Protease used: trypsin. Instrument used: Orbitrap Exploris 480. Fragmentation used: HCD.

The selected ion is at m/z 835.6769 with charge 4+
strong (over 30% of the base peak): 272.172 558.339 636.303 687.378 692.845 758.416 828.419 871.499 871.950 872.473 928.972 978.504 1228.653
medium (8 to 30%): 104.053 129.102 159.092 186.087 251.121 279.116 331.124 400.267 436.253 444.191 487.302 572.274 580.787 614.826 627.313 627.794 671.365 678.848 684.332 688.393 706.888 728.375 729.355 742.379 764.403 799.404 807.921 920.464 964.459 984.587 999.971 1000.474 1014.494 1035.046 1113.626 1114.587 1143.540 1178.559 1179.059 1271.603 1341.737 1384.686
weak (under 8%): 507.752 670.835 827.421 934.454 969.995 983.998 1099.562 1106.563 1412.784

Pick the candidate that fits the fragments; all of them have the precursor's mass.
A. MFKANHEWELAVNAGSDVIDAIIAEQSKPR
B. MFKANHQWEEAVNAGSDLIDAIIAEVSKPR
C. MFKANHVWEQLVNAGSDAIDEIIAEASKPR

MFKANHVWEQLVNAGSDAIDEIIAEASKPR, choice C. Matched b and y ions stand at 7 for A, 7 for B and 37 for C.

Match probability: 99%
Assignments:
- imm M, 104.053
- imm W, 159.092
- AN internal, 186.087
- a2+, 251.121
- y2+, 272.172
- b2+, 279.116
- AGSD internal, 331.124
- y3+, 400.267
- y8++, 436.253
- WEQ internal, 444.191
- y4+, 487.302
- b8++, 507.752
- y5+, 558.339
- b9++, 572.274
- y11++, 614.826
- b10-NH3++, 627.794
- b10++, 636.303
- b11-NH3++, 684.332
- y6+, 687.378
- b11++, 692.845
- y13++, 706.888
- b6+, 729.355
- b12++, 742.379
- y7+, 758.416
- y14++, 764.403
- b13++, 799.404
- y15++, 807.921
- y16-H2O++, 827.421
- b7+, 828.419
- y8+, 871.499
- y17++, 871.950
- y18-NH3++, 920.464
- y18++, 928.972
- b17++, 964.459
- y19-NH3++, 969.995
- y19++, 978.504
- y9+, 984.587
- b18++, 999.971
- b18++ isotope, 1000.474
- b8+, 1014.494
- y20++, 1035.046
- y10+, 1113.626
- b9+, 1143.540
- b21++, 1178.559
- b21++ isotope, 1179.059
- y11+, 1228.653
- b10+, 1271.603
- y12+, 1341.737
- b11+, 1384.686
- y13+, 1412.784